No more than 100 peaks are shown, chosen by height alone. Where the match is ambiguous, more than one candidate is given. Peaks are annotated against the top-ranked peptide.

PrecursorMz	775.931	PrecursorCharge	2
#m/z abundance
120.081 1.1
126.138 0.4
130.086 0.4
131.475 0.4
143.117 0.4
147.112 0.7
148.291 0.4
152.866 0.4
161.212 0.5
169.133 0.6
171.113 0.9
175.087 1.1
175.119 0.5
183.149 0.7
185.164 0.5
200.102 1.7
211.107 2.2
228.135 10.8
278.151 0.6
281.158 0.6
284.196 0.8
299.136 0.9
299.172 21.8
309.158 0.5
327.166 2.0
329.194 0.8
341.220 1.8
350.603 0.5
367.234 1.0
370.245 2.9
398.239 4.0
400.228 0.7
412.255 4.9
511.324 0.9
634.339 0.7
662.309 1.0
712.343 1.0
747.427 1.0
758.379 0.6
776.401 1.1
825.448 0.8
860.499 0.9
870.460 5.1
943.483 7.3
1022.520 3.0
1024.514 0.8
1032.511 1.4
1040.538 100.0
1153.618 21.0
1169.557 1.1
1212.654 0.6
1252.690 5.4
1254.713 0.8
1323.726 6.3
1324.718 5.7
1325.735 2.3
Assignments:
mz,ion
175.119,y1 +R
329.194,y3 +PG
400.228,y4 +A
662.309,y6 +MM
943.483,y9 +PAL
1040.538,y10 +P
1153.618,y11 +L
1252.690,y12 +V
1323.726,y13 +A
228.135,b2 +VQ
299.172,b3 +A
398.239,b4 +V
511.324,b5 +L
211.107,b2-NH3
281.158,b3-H2O
370.245,a4
143.117,internal AV-CO
171.113,internal AV
200.102,internal QA
284.196,internal AVL
412.255,internal QAVL
Leading candidate: VQAVLPPALMMAPGR
P(correct): 0.90
Formula: C69H119N19O17S2 | Explained intensity: 83% | Bond coverage: 9 of 14 | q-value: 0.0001 | From protein: WD repeat-containing protein 26 (LOC113497806, A0A7E5VZ16) | Species: Trichoplusia ni

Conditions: Species in the dataset: Spodoptera frugiperda and Trichoplusia ni. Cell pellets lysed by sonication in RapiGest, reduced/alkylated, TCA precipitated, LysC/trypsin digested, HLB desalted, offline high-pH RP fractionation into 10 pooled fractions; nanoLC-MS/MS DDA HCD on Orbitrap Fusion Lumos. Sample details: strain: High Five; material: cells; extract: tryptic peptides, high pH reversed-phase prefractionated; method: MaxQuant Andromeda peak list, HCD FTMS. For digestion, trypsin was used. Where isotope peaks gave a fragment's charge, it was converted to its singly charged m/z.